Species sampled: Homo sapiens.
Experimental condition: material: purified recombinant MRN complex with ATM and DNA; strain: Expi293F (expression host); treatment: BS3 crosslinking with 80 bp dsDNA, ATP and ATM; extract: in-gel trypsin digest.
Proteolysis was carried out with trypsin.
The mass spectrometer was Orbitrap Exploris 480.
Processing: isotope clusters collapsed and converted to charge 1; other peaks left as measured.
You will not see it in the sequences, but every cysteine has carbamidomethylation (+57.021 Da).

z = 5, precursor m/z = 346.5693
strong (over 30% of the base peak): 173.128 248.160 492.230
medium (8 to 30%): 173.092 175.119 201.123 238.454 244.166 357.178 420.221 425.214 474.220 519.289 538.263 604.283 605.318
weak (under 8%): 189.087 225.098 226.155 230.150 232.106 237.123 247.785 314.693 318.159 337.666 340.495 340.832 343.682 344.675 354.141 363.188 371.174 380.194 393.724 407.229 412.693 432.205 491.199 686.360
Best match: HSEHIHTQAGSHYPK
Confidence in the match: secure
Elemental formula: C75H109N25O23 | Precursor mass error: -1.6 ppm | Backbone bonds with an ion: 9 of 14 | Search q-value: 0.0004 | Protein match: Filaggrin-2 (FLG2, Q5D862) | Protein's organism: Homo sapiens | Neutral mass: 1727.810 Da
Peak annotations:
244.166,y2
407.229,y3
344.675,y6++
380.194,y7++
225.098,b2
354.141,b3
491.199,b4
604.283,b5
371.174,b6++
247.785,b6+++
226.155,y2-H2O
412.693,b7-H2O++